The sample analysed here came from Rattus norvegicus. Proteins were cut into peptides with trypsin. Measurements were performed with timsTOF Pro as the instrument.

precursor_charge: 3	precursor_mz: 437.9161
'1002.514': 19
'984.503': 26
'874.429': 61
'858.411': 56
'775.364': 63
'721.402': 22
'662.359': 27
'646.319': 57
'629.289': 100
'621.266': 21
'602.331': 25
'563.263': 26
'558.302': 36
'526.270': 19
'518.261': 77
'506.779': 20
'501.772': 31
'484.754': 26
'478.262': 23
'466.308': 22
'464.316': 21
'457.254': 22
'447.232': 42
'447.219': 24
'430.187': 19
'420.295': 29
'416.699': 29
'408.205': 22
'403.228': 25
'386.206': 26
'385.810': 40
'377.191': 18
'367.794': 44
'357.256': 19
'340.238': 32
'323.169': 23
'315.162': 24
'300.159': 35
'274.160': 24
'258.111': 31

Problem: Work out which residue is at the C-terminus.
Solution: Arginine (R).

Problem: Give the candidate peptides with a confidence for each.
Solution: VPLKVEQANSAR
How sure: 99%

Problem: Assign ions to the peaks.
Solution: 447.232 y4; 518.261 y5; 646.319 y6; 775.364 y7; 874.429 y8; 1002.514 y9; 501.772 y9 2+; 558.302 y10 2+; 629.289 y6-NH3; 984.503 y9-H2O; 420.295 b4-H2O

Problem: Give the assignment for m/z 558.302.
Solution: m/z 558.302 represents y10 2+, namely the last 10 residues (LKVEQANSAR), charge 2+.

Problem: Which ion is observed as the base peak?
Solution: m/z 629.289 is identified as y6-NH3, representing the last 6 residues (QANSAR), charge 1+ after loss of ammonia.

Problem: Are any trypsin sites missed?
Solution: 1, C-terminal to K4.